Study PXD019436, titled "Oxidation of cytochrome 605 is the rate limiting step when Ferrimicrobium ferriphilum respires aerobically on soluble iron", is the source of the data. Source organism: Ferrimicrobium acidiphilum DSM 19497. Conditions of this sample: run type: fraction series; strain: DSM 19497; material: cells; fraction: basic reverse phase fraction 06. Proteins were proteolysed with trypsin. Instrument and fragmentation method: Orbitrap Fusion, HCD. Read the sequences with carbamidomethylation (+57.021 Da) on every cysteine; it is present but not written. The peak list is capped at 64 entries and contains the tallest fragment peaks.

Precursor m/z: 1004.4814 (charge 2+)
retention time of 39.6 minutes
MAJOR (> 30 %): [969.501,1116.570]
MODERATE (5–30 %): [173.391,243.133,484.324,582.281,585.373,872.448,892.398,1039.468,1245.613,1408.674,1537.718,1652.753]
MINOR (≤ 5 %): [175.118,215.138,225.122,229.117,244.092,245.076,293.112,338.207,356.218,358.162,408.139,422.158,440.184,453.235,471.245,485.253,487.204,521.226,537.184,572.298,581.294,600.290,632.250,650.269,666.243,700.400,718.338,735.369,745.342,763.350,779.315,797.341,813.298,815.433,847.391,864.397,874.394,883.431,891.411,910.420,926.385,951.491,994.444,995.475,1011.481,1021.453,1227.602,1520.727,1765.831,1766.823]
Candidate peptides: {"ELLN[+0.9840]EYEFPGDDTPIVR": "99%"}
Precursor error: +0.5 ppm; Explained intensity: 87%; From protein: Elongation factor Tu (tuf, A0A0D8FWX0); Organism: Ferrimicrobium acidiphilum; Residues the ladder does not order: E1-L2, P14-V16
Ions assigned: 175.118: y1; 484.324: y4; 585.373: y5; 700.400: y6; 815.433: y7; 872.448: y8; 969.501: y9; 485.253: y9²⁺; 1116.570: y10; 1245.613: y11; 1408.674: y12; 1537.718: y13; 1652.753: y14; 1765.831: y15; 243.133: b2; 356.218: b3; 471.245: b4; 600.290: b5; 763.350: b6; 892.398: b7; 1039.468: b8; 951.491: y9-H2O; 1227.602: y11-H2O; 225.122: b2-H2O; 338.207: b3-H2O; 453.235: b4-H2O; 582.281: b5-H2O; 745.342: b6-H2O; 1021.453: b8-H2O; 215.138: a2; 864.397: a7; 995.475: precursor-H2O²⁺; 229.117: internal-LN[+0.9840]; 245.076: internal-N[+0.9840]E; 293.112: internal-EY; 358.162: internal-LN[+0.9840]E; 408.139: internal-N[+0.9840]EY; 422.158: internal-EYE; 440.184: internal-YEF; 521.226: internal-LN[+0.9840]EY; 537.184: internal-N[+0.9840]EYE; 1766.823: y15+i